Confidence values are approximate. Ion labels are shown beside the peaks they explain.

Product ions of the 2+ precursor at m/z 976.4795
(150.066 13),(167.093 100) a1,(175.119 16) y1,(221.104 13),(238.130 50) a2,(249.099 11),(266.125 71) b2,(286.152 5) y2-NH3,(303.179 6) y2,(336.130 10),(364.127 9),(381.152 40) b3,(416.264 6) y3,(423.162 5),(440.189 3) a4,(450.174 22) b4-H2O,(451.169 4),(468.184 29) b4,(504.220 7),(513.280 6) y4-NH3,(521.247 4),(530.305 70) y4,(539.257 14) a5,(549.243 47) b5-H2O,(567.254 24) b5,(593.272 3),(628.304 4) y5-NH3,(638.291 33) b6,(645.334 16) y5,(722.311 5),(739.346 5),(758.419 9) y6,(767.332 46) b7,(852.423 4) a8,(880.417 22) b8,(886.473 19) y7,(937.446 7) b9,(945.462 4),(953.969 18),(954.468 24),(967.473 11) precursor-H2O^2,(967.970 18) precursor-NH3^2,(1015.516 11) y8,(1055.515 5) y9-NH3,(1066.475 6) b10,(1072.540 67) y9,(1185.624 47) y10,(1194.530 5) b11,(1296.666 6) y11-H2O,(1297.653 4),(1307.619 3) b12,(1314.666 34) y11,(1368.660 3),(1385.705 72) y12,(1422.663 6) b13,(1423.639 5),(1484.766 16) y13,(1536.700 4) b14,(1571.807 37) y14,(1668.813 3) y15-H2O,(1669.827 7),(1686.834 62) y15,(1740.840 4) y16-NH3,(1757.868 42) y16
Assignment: (+57.02)-HADSVAELGEQIDNLQR (0.60); or H(+57.02)ADSVAELGEQIDNLQR (0.30)
The fragments leave the site open.
Observed mass: 1950.944 Da

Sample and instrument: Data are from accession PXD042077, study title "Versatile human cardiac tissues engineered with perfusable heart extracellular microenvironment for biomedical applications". Species: Sus scrofa domesticus. For digestion, trypsin was used. Acquired on Q Exactive HF with HCD.